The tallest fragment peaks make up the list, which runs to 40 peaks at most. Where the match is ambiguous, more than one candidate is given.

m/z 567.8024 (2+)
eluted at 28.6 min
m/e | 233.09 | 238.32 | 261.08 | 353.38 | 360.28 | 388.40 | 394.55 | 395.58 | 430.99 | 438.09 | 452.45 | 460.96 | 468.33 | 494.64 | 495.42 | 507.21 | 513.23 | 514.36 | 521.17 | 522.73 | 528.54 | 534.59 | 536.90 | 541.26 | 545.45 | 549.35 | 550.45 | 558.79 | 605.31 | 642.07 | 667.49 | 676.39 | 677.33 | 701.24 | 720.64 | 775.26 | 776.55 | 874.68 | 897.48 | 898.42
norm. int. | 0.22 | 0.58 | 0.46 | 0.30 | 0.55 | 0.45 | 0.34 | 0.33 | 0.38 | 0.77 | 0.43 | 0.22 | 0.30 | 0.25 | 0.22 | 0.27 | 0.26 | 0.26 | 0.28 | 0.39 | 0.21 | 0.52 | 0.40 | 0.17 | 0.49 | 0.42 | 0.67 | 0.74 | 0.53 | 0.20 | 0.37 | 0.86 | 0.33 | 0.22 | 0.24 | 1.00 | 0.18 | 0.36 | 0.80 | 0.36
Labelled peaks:
233.09: a2
238.32: y2
261.08: b2
353.38: y3
360.28: b3
388.40: y7²⁺
468.33: y4
494.64: y9²⁺
558.79: precursor-H2O²⁺
605.31: y5
667.49: b6
676.39: y6
677.33: y6+i
874.68: y8
897.48: b8
898.42: b8+i
Rank 1: FLVVAHDDGR(+6)
ID confidence: confident
PTMs: a heavy SILAC label on R10
Chemical formula: C44[13C]6H77N15O15
Intensity explained: 46%
Residues the ladder does not order: G9-R10

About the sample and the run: The biological material was derived from Mus musculus. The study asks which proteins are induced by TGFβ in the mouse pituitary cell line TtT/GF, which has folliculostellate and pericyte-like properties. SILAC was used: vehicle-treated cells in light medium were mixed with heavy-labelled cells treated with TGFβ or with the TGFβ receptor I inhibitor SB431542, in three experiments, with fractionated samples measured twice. The sample: strain: TtT/GF; material: cultured cells; silac mix: vehicle (light) and TGFβ (heavy); fraction: fraction 8. Protein cleavage by trypsin. Mass spectrometer used: LTQ Orbitrap. Fragment m/z values are accurate only to about 0.5.